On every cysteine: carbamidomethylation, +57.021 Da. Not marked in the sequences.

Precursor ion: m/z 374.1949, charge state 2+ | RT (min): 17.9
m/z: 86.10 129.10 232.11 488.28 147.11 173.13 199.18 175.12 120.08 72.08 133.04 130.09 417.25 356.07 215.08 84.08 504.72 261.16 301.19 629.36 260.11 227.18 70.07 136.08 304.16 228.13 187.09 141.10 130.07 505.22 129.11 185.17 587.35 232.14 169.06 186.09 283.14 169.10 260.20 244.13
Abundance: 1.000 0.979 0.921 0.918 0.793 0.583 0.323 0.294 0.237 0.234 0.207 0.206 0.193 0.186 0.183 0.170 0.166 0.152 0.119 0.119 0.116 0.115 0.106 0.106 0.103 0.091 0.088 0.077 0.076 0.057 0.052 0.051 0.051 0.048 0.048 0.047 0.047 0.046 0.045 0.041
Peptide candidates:
* CVGGNLK - 90%
Modifications: only the fixed ones | Chemical formula: C30H54N10O10S | Mass error: +1.0 ppm | Source protein: Leucine-rich repeat-containing protein 31 (LRRC31, Q6UY01) | Position in protein: 406-412 | Taxon: Homo sapiens | Precursor neutral mass: 746.375 Da | Residues the ladder does not order: G3-N5
Assignments:
- y1, 147.11
- y2, 260.20
- y5, 488.28
- y6, 587.35
- b2, 260.11
- y1-H2O, 129.10
- y1-NH3, 130.09
- a1, 133.04
- a2, 232.11
- internal NL, 228.13
- V immonium, 72.08
- K-NH3 immonium, 84.08
- L/I immonium, 86.10

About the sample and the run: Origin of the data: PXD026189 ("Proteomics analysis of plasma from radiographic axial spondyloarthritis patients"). The analysed material came from Homo sapiens. Sample conditions: material: depleted plasma; treatment: adalimumab; clinical group: axial spondyloarthritis, responder. Digestion: trypsin. Spectra were acquired on Q Exactive HF.